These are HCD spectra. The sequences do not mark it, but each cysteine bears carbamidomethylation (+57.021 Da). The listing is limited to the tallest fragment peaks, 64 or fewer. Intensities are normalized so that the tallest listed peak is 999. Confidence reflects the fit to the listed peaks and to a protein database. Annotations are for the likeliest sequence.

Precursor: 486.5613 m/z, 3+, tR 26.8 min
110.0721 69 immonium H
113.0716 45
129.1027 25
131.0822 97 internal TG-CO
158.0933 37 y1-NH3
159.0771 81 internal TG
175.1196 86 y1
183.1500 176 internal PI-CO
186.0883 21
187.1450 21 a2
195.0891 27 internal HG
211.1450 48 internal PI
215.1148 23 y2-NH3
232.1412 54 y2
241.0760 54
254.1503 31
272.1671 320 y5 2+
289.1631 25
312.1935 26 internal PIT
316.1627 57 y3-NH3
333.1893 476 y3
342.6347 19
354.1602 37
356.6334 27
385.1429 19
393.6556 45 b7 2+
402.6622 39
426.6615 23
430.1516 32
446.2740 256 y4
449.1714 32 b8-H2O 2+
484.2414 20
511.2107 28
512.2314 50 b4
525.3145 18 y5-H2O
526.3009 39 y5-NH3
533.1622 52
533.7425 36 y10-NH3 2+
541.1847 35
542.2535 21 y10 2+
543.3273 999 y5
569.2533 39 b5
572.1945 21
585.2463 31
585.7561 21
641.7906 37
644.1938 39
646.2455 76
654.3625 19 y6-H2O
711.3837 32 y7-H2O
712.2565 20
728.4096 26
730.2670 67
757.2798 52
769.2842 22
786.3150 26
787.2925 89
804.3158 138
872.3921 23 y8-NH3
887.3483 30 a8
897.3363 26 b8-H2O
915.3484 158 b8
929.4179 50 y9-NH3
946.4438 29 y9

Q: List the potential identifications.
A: TLCHGCGQ(+0.98)PITGR (confident, 99%)

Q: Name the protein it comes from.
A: Leupaxin (LPXN, O60711), residues 327 to 339.